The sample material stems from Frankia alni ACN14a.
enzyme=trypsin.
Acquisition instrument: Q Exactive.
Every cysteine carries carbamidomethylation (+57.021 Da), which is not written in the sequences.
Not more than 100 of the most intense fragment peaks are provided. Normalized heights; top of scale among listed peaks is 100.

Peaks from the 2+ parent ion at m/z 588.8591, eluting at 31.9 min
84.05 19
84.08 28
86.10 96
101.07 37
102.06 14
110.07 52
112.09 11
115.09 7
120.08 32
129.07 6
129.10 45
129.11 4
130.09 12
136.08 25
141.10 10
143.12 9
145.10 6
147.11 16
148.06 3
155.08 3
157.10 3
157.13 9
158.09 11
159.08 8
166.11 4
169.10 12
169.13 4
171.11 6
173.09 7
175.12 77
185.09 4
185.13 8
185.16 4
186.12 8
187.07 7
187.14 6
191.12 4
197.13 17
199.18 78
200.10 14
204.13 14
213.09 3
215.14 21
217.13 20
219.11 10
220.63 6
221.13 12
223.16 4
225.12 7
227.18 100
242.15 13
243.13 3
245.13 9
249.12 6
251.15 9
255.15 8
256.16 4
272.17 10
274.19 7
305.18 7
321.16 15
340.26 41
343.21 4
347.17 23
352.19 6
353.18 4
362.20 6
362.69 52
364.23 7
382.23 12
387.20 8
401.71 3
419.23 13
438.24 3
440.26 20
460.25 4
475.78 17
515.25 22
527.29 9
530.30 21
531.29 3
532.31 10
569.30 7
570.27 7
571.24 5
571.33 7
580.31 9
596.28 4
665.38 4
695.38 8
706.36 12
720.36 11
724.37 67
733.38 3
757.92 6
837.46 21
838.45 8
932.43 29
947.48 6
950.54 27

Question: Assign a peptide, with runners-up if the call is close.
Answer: LILLHGPAGTGK [99%]

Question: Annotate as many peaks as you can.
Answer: 84.08 = imm K-17; 86.10 = imm L/I; 101.07 = internal-AG-28; 110.07 = imm H; 129.07 = internal-AG; 129.10 = y1-18; 130.09 = y1-17; 141.10 = internal-PA-28; 147.11 = y1; 155.08 = internal-GP; 159.08 = internal-GT; 169.10 = internal-PA; 186.12 = y2-18; 199.18 = a2; 204.13 = y2; 223.16 = internal-LH-28; 227.18 = b2; 251.15 = internal-LH; 305.18 = y3; 340.26 = b3; 362.20 = y4; 362.69 = y8^2+; 364.23 = internal-LLH; 419.23 = y9^2+; 475.78 = y10^2+; 530.30 = y6; 532.31 = y11^2+; 569.30 = y7-18; 706.36 = y8-18; 724.37 = y8; 837.46 = y9; 950.54 = y10